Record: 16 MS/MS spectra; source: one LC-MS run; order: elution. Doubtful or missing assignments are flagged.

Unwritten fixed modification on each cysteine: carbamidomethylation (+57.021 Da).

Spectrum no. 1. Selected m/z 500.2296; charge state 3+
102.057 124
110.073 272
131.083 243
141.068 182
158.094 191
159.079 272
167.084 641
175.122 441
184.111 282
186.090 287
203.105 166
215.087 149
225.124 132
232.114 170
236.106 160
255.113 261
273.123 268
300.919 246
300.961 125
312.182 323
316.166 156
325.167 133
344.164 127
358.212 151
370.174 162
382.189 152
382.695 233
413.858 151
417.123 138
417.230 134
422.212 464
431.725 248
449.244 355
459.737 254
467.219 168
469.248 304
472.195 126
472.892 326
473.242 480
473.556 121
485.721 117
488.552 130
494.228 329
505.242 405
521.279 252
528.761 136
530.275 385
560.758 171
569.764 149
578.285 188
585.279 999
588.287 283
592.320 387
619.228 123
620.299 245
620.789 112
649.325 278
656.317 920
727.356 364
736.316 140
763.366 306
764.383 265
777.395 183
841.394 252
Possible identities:
#1 QMTEM(ox)VNAEHHR: almost certain, 99%
Ions assigned: 175.122 (y1), 312.182 (y2), 449.244 (y3), 225.124 (y3 2+), 578.285 (y4), 649.325 (y5), 325.167 (y5 2+), 763.366 (y6), 382.189 (y6 2+), 431.725 (y7 2+), 505.242 (y8 2+), 569.764 (y9 2+), 413.858 (y10 3+), 736.316 (b6), 158.094 (y1-NH3), 473.242 (y8-CH4SO 2+), 560.758 (y9-H2O 2+), 472.195 (b4-H2O), 619.228 (b5-H2O), 232.114 (a2), 494.228 (precursor-H2O 3+), 102.057 (immonium E), 110.073 (immonium H)

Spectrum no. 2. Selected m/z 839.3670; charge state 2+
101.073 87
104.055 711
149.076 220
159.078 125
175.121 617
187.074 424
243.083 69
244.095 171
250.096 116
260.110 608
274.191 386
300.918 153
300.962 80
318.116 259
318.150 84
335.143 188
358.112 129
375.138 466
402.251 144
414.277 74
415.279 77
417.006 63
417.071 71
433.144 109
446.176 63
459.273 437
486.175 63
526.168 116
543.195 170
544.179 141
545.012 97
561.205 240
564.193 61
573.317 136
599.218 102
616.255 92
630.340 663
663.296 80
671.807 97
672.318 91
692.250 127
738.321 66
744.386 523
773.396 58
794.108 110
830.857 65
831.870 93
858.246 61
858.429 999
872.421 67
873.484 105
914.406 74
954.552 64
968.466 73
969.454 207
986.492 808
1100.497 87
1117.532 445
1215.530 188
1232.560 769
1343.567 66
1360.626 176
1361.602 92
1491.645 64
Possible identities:
#1 GEMQDMQNNGNGQVR: almost certain, 99%
Ions assigned: 175.121 (y1), 274.191 (y2), 402.251 (y3), 459.273 (y4), 573.317 (y5), 630.340 (y6), 744.386 (y7), 858.429 (y8), 986.492 (y9), 1117.532 (y10), 1232.560 (y11), 1360.626 (y12), 187.074 (b2), 318.116 (b3), 446.176 (b4), 561.205 (b5), 692.250 (b6), 969.454 (y9-NH3), 1100.497 (y10-NH3), 1215.530 (y11-NH3), 671.807 (y12-H2O 2+), 543.195 (b5-H2O), 544.179 (b5-NH3), 159.078 (a2), 830.857 (precursor-NH3 2+), 244.095 (internal QD), 260.110 (internal MQ), 375.138 (internal MQD), 101.073 (immonium Q), 104.055 (immonium M)

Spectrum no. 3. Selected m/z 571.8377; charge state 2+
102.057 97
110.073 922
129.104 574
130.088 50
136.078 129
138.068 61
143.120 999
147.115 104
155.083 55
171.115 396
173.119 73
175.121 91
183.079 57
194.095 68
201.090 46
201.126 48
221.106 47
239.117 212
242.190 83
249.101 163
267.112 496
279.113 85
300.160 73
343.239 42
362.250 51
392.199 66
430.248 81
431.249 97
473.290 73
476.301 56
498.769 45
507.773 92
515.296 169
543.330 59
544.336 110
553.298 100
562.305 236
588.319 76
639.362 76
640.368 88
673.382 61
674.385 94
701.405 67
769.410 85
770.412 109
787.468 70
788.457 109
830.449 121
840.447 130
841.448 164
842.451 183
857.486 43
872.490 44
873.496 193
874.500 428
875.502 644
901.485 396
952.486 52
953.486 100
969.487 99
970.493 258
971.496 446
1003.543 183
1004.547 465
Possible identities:
#1 IKAELDAVGAR: highly likely, 90%
Ions assigned: 175.121 (y1), 473.290 (y5), 588.319 (y6), 701.405 (y7), 830.449 (y8), 901.485 (y9), 515.296 (y10 2+), 242.190 (b2), 102.057 (immonium E)

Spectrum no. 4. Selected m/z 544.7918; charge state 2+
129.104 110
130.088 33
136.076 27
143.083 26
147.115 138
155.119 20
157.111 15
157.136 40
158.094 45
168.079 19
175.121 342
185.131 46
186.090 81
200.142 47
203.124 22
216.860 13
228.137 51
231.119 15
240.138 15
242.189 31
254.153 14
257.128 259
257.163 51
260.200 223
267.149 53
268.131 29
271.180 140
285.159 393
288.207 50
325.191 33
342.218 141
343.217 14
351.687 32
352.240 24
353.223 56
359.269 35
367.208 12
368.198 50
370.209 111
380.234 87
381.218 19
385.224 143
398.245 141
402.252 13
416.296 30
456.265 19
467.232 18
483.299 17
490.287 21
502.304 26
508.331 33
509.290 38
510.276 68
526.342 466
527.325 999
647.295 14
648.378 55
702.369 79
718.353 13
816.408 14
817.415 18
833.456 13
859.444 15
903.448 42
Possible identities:
#1 LASNPDLMAR at M+1: more likely than not, 80%
Ions assigned: 175.121 (y1), 490.287 (y4), 702.369 (y6), 351.687 (y6 2+), 816.408 (y7), 903.448 (y8), 185.131 (b2), 157.111 (y1-H2O), 158.094 (y1-NH3), 254.153 (b3-H2O), 368.198 (b4-H2O), 157.136 (a2), 817.415 (y7 isotope)

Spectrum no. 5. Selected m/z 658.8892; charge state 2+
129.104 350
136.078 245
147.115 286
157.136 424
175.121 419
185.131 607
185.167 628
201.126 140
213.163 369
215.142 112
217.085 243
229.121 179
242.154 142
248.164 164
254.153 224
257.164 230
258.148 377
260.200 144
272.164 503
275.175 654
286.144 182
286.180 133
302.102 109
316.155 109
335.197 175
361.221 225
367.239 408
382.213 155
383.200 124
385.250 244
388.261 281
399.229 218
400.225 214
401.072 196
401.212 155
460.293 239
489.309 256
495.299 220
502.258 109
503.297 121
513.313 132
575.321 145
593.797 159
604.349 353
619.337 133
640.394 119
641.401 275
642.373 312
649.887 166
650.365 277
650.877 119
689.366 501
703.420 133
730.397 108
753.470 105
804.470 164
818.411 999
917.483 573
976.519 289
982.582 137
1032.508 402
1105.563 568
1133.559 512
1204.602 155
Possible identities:
#1 RLELQLTQSTK: highly likely, 90%
Ions assigned: 147.115 (y1), 248.164 (y2), 335.197 (y3), 753.470 (b6), 982.582 (b8), 129.104 (y1-H2O), 382.213 (b3-NH3), 495.299 (b4-NH3), 649.887 (precursor-H2O 2+)

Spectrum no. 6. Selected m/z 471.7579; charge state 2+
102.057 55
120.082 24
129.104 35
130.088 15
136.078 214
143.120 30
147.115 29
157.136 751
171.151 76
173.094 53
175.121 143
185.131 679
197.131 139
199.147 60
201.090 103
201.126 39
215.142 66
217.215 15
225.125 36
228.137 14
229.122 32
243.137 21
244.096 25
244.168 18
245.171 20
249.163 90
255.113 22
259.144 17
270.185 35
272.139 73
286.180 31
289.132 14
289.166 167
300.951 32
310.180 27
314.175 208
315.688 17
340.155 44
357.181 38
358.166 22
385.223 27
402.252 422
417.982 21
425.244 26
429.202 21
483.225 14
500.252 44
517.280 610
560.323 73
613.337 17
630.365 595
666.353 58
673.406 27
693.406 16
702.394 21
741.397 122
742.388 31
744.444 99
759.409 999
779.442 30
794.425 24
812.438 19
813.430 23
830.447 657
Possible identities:
#1 YLNELYK: highly likely, 90%
Ions assigned: 147.115 (y1), 310.180 (y2), 666.353 (y5), 779.442 (y6), 129.104 (y1-H2O), 130.088 (y1-NH3), 259.144 (b2-H2O), 249.163 (a2), 136.078 (immonium Y)

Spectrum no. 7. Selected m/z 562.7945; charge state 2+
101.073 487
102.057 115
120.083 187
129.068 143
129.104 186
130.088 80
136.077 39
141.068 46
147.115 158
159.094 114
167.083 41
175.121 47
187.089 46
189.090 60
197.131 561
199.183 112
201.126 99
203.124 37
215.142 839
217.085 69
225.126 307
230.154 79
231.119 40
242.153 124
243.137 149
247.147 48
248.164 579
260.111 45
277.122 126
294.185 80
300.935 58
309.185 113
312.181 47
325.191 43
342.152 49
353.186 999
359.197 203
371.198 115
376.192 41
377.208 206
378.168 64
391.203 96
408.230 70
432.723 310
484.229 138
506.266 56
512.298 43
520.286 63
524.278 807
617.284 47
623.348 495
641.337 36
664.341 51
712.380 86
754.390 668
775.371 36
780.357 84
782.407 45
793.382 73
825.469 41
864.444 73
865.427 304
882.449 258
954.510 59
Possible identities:
#1 ELQMVFETK: almost certain, 99%
Ions assigned: 147.115 (y1), 248.164 (y2), 377.208 (y3), 524.278 (y4), 623.348 (y5), 312.181 (y5 2+), 754.390 (y6), 882.449 (y7), 243.137 (b2), 371.198 (b3), 129.104 (y1-H2O), 130.088 (y1-NH3), 230.154 (y2-H2O), 359.197 (y3-H2O), 506.266 (y4-H2O), 864.444 (y7-H2O), 865.427 (y7-NH3), 432.723 (y7-H2O 2+), 225.126 (b2-H2O), 353.186 (b3-H2O), 484.229 (b4-H2O), 102.057 (a1), 215.142 (a2), 203.124 (internal MV-CO), 231.119 (internal MV), 242.153 (internal LQ), 247.147 (internal VF), 260.111 (internal QM), 277.122 (internal FE), 376.192 (internal VFE), 378.168 (internal FET), 101.073 (immonium Q), 120.083 (immonium F)
Probably co-isolated: KMNYGWIEGSPEFK/3 at m/z 562.61, with 294.185 (y2), 520.286 (y4), 664.341 (y6), 780.357 (b6), 793.382 (y7)

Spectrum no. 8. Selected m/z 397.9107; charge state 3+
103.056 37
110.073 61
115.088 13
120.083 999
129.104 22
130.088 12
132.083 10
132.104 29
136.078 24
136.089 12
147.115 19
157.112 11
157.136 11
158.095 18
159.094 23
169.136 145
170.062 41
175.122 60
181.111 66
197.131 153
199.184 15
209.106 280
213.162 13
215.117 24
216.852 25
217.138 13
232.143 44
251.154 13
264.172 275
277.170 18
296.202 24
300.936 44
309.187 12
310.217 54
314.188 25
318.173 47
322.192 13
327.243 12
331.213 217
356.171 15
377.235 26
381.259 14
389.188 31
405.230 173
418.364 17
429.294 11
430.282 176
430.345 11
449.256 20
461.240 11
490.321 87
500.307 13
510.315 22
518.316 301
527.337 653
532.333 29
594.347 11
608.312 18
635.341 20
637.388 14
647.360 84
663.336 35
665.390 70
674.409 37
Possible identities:
#1 HAPVLFPVVGR: almost certain, 99%
Ions assigned: 175.122 (y1), 232.143 (y2), 331.213 (y3), 430.282 (y4), 527.337 (y5), 264.172 (y5 2+), 674.409 (y6), 209.106 (b2), 405.230 (b4), 518.316 (b5), 665.390 (b6), 157.112 (y1-H2O), 158.095 (y1-NH3), 215.117 (y2-NH3), 314.188 (y3-NH3), 510.315 (y5-NH3), 500.307 (b5-H2O), 181.111 (a2), 377.235 (a4), 490.321 (a5), 637.388 (a6), 169.136 (internal PV-CO), 197.131 (internal PV), 213.162 (internal VL), 296.202 (internal PVV), 310.217 (internal PVL), 110.073 (immonium H), 120.083 (immonium F)

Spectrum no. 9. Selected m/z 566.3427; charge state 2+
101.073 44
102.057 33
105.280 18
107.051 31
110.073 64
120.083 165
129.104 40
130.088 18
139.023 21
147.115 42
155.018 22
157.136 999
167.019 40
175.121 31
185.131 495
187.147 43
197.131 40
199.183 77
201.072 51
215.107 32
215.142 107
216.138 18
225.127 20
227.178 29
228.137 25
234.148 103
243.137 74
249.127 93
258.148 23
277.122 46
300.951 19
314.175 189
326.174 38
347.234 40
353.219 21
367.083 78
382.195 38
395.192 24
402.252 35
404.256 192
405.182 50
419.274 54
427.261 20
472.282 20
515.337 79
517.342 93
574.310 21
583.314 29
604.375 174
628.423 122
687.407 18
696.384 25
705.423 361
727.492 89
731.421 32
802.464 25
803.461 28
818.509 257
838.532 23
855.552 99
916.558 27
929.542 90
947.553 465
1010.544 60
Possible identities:
#1 AIELTSLGLSK: almost certain, 99%
Ions assigned: 147.115 (y1), 234.148 (y2), 347.234 (y3), 404.256 (y4), 517.342 (y5), 604.375 (y6), 705.423 (y7), 353.219 (y7 2+), 818.509 (y8), 947.553 (y9), 185.131 (b2), 314.175 (b3), 427.261 (b4), 129.104 (y1-H2O), 130.088 (y1-NH3), 216.138 (y2-H2O), 687.407 (y7-H2O), 929.542 (y9-H2O), 157.136 (a2), 187.147 (internal LT-CO), 197.131 (internal LT-H2O), 215.142 (internal LT), 225.127 (internal IE-H2O), 243.137 (internal IE), 258.148 (internal SLG), 102.057 (immonium E)
Probably co-isolated: FEQVILNIR/2 at m/z 566.34, with 175.121 (y1), 277.122 (b2), 402.252 (y3), 405.182 (b3), 515.337 (y4), 628.423 (y5), 727.492 (y6), 855.552 (y7)

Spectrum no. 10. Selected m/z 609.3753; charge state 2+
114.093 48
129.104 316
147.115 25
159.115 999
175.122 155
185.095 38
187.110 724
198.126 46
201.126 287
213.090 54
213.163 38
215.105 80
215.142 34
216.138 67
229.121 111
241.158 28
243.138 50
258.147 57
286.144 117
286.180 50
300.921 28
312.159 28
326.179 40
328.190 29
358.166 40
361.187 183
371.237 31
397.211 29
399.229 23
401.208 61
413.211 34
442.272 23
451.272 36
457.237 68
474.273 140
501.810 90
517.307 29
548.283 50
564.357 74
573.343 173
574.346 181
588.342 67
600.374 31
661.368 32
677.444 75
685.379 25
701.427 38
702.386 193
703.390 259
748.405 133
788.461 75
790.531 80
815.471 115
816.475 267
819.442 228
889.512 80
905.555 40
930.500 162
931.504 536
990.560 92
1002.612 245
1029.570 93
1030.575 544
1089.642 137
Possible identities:
#1 KSPDLLIYLR: highly likely, 90%
Ions assigned: 175.122 (y1), 451.272 (y3), 564.357 (y4), 677.444 (y5), 790.531 (y6), 905.555 (y7), 1002.612 (y8), 501.810 (y8 2+), 1089.642 (y9), 216.138 (b2), 198.126 (b2-H2O), 600.374 (precursor-H2O 2+)

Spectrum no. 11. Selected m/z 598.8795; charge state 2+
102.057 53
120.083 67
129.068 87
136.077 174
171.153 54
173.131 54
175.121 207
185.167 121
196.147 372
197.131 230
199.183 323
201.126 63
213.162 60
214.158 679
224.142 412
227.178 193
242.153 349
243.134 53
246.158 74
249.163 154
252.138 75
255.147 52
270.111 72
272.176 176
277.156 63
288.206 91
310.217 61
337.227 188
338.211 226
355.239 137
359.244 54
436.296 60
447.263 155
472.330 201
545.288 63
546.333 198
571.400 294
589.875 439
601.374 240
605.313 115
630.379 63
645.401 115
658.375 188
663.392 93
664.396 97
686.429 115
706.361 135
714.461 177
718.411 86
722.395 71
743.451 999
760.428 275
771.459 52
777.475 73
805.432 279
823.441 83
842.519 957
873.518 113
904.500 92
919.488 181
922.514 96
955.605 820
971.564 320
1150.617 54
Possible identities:
#1 QIIVGDVALLR: almost certain, 99%
Ions assigned: 175.121 (y1), 288.206 (y2), 472.330 (y4), 571.400 (y5), 686.429 (y6), 743.451 (y7), 842.519 (y8), 955.605 (y9), 242.153 (b2), 355.239 (b3), 224.142 (b2-H2O), 337.227 (b3-H2O), 338.211 (b3-NH3), 436.296 (b4-H2O), 214.158 (a2), 589.875 (precursor-H2O 2+), 185.167 (internal IV-CO), 199.183 (internal II-CO), 213.162 (internal IV), 227.178 (internal II)
Probably co-isolated: VVTHDGITVLDVVSNVK/3 at m/z 599.01, with 447.263 (y4), 546.333 (y5), 645.401 (y6), 722.395 (b7), 760.428 (y7), 823.441 (b8), 873.518 (y8), 922.514 (b9)

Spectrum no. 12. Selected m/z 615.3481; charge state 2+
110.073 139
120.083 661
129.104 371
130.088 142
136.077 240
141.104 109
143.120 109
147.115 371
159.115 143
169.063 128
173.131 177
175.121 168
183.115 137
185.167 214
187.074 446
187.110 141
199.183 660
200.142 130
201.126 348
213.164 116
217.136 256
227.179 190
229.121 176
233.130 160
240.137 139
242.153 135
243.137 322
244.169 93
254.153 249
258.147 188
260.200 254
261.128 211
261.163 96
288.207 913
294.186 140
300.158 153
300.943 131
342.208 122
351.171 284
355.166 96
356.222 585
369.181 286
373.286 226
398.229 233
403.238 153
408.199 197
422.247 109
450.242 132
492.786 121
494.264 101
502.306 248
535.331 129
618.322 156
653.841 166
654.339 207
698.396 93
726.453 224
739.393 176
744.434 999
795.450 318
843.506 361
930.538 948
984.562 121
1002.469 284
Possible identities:
#1 EGISVEIVDLR: almost certain, 99%
Ions assigned: 175.121 (y1), 288.207 (y2), 403.238 (y3), 502.306 (y4), 744.434 (y6), 843.506 (y7), 930.538 (y8), 187.074 (b2), 300.158 (b3), 169.063 (b2-H2O), 369.181 (b4-H2O), 342.208 (internal VEI)
Probably co-isolated: VTGVFLTHGHADAIGALPYFLQK/4 at m/z 614.59, with 147.115 (y1), 201.126 (b2), 258.147 (b3), 535.331 (y4), 698.396 (y5), 795.450 (y6)

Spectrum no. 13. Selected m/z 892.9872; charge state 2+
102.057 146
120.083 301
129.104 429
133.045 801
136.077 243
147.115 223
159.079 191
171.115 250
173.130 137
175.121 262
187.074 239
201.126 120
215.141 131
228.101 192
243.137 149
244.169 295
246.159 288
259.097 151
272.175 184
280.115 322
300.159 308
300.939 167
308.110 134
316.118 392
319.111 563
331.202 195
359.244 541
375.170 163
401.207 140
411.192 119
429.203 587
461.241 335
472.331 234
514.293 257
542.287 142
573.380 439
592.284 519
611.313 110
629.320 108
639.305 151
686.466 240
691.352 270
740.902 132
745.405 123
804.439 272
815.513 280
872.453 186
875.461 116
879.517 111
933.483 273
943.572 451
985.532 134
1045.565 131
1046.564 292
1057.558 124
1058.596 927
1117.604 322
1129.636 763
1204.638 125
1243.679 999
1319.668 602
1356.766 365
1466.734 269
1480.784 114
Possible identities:
#1 LGEELNADQELTILAR: almost certain, 99%
Ions assigned: 175.121 (y1), 246.159 (y2), 359.244 (y3), 472.331 (y4), 573.380 (y5), 686.466 (y6), 815.513 (y7), 943.572 (y8), 1058.596 (y9), 1129.636 (y10), 1243.679 (y11), 1356.766 (y12), 171.115 (b2), 300.159 (b3), 429.203 (b4), 542.287 (b5), 411.192 (b4-H2O), 639.305 (b6-NH3), 401.207 (a4), 514.293 (a5), 159.079 (internal GE-CO), 187.074 (internal GE), 215.141 (internal LT), 243.137 (internal EL), 259.097 (internal EE), 316.118 (internal GEE), 102.057 (immonium E)

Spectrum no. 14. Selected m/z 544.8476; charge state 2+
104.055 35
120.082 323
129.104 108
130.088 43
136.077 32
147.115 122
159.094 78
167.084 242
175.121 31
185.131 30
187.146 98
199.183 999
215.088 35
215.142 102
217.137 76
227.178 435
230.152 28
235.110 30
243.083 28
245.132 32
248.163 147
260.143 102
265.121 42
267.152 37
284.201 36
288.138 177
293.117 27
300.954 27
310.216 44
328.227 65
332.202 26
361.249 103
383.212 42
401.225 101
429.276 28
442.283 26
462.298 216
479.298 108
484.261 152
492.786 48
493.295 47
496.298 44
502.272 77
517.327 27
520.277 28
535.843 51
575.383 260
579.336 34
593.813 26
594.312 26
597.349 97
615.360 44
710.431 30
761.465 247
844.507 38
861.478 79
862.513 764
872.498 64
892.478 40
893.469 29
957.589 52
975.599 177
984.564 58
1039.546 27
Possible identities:
#1 ILTWLTITK: almost certain, 99%
Ions assigned: 147.115 (y1), 248.163 (y2), 361.249 (y3), 462.298 (y4), 575.383 (y5), 761.465 (y6), 862.513 (y7), 975.599 (y8), 227.178 (b2), 328.227 (b3), 129.104 (y1-H2O), 130.088 (y1-NH3), 230.152 (y2-H2O), 844.507 (y7-H2O), 957.589 (y8-H2O), 479.298 (y8-H2O 2+), 310.216 (b3-H2O), 496.298 (b4-H2O), 710.431 (b6-H2O), 199.183 (a2), 535.843 (precursor-H2O 2+), 187.146 (internal LT-CO), 215.142 (internal LT), 260.143 (internal TW-CO), 288.138 (internal TW), 383.212 (internal LTW-H2O), 401.225 (internal LTW), 429.276 (internal LTIT), 502.272 (internal TWLT), 159.094 (immonium W)

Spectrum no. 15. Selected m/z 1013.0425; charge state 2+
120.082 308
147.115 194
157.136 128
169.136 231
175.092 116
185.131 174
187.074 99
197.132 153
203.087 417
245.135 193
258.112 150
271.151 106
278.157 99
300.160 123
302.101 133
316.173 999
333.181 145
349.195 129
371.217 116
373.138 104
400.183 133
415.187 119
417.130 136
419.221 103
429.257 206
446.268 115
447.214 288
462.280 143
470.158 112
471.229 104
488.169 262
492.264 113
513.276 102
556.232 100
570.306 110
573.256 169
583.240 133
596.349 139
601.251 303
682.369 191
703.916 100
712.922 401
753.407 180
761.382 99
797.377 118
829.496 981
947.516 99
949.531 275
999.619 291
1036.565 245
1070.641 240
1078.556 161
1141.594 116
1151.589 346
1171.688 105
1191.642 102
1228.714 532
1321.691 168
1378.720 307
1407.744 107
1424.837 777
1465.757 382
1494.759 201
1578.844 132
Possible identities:
#1 ALDDGEPVGTAGIPMLEVLK: highly likely, 90%
Ions assigned: 147.115 (y1), 829.496 (y7), 1070.641 (y10), 1171.688 (y11), 1228.714 (y12), 1424.837 (y14), 712.922 (y14 2+), 185.131 (b2), 300.160 (b3), 415.187 (b4), 601.251 (b6), 797.377 (b8), 703.916 (y14-H2O 2+), 583.240 (b6-H2O), 157.136 (a2), 573.256 (a6), 302.101 (internal DGE), 417.130 (internal DDGE), 570.306 (internal PMLEV)
Probably co-isolated: TASGTISSEIMEATTVIGEK/2 at m/z 1013.02, with 333.181 (y3), 446.268 (y4), 947.516 (y9), 1078.556 (y10), 1191.642 (y11), 1494.759 (y14)

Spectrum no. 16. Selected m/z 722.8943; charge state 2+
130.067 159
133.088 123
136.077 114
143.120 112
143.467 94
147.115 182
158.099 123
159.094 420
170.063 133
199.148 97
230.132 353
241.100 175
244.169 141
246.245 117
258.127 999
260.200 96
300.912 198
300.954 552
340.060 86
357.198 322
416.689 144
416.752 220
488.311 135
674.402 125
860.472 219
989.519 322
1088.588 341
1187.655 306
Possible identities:
#1 WAVVEWWDLIK: almost certain, 99%
Ions assigned: 147.115 (y1), 260.200 (y2), 488.311 (y4), 674.402 (y5), 860.472 (y6), 989.519 (y7), 1088.588 (y8), 1187.655 (y9), 258.127 (b2), 357.198 (b3), 230.132 (a2), 199.148 (internal VV), 159.094 (immonium W)

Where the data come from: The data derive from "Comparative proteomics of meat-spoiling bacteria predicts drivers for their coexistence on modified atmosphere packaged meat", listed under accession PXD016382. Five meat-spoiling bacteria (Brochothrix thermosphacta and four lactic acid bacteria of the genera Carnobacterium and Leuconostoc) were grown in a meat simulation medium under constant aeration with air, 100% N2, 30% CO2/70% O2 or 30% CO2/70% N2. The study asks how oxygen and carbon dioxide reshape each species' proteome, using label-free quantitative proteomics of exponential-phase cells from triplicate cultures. Conditions of this sample: material: bacterial cells; medium: meat simulation medium; time: exponential growth phase. Proteolytic enzyme: trypsin. MS instrument: Q Exactive HF-X | fragmentation: HCD.